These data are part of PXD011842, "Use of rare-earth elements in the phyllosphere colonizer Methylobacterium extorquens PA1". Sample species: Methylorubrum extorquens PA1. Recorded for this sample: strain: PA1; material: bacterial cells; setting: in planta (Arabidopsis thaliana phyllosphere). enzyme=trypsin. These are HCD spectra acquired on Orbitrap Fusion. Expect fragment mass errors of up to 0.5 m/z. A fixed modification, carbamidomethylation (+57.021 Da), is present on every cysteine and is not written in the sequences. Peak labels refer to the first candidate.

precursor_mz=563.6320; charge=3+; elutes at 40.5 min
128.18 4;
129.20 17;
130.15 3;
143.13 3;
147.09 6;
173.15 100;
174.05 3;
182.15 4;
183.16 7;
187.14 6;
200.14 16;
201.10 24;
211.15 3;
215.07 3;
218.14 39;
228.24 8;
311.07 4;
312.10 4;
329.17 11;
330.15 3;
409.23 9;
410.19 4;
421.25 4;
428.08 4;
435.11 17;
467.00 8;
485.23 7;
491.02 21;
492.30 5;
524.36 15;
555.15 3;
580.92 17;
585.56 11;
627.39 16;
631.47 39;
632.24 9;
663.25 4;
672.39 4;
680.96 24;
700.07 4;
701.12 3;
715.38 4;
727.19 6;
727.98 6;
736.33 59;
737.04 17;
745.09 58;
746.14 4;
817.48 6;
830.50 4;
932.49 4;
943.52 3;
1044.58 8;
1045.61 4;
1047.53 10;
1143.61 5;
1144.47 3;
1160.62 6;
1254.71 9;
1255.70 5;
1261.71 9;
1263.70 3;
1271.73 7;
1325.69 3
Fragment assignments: 173.15 a2 | 736.33 b13(2+) | 745.09 y13(2+) | 218.14 y2 | 631.47 y11(2+) | 680.96 y12(2+) | 201.10 b2 | 580.92 y10(2+) | 200.14 y2-H2O | 524.36 y9(2+) | 329.17 b3 | 1047.53 y9 | 409.23 y7(2+) | 1261.71 y11 | 467.00 y8(2+) | 183.16 b2-H2O | 147.09 y1 | 1160.62 y10 | 817.48 y7 | 1143.61 y10-NH3 | 311.07 b3-H2O | 932.49 y8 | 1144.47 y10-NH3 M+1
Leading candidate: TVQVTLDDNRTLDAK (confident, 99%)
Chemical formula: C70H121N21O27
Calculated monoisotopic mass: 1687.8741 Da
Share of listed intensity explained: 65%
Backbone bonds with an ion: 9 of 14
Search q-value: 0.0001